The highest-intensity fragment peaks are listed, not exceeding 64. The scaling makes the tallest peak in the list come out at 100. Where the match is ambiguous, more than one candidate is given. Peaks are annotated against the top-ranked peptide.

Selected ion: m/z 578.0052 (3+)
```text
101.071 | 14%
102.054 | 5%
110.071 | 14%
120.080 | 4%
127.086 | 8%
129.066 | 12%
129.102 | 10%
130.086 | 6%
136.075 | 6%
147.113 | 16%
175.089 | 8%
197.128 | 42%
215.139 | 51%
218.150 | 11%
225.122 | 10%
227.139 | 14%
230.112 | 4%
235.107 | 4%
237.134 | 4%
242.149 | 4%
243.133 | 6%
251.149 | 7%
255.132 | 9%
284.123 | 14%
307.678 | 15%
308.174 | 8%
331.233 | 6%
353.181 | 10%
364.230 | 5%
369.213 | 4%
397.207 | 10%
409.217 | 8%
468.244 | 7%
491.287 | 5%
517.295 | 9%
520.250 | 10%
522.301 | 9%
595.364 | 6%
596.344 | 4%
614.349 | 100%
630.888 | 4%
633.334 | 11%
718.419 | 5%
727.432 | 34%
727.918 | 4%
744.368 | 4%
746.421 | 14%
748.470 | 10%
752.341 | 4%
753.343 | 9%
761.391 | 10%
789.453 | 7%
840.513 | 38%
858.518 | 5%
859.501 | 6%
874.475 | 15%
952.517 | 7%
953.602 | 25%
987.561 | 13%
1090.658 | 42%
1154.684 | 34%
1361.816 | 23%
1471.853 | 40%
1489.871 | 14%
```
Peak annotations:
m/z 147.113: y1
m/z 218.150: y2
m/z 331.233: y3
m/z 517.295: y5
m/z 614.349: y6
m/z 307.678: y6++
m/z 727.432: y7
m/z 840.513: y8
m/z 953.602: y9
m/z 1090.658: y10
m/z 595.364: y11++
m/z 630.888: y12++
m/z 1361.816: y13
m/z 1489.871: y14
m/z 243.133: b2
m/z 129.102: y1-H2O
m/z 130.086: y1-NH3
m/z 596.344: y6-H2O
m/z 1471.853: y14-H2O
m/z 225.122: b2-H2O
m/z 353.181: b3-H2O
m/z 761.391: b7-H2O
m/z 874.475: b8-H2O
m/z 987.561: b9-H2O
m/z 102.054: a1
m/z 215.139: a2
m/z 230.112: internal-QT
m/z 237.134: internal-VH
m/z 242.149: internal-IQ
m/z 251.149: internal-HL
m/z 284.123: internal-PGE
m/z 397.207: internal-LPGE
m/z 409.217: internal-TAVH
m/z 468.244: internal-PGELA
m/z 101.071: immonium Q
m/z 110.071: immonium H
Candidate sequences:
1) EIQTAVHLLLPGELAK [0.99]
Modifications: none
Elemental formula: C79H134N20O23
Calculated mass: 1730.9931 Da
Precursor mass error: +0.4 ppm
Bonds covered: 13 of 15
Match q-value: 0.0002
Measured neutral mass: 1730.994 Da
Order not fixed by the main ion series: E1-I2, G12-E13

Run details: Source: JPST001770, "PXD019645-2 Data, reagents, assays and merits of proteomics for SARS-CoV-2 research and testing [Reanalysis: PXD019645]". Digest: trypsin. Instrument of acquisition: Orbitrap Fusion Lumos.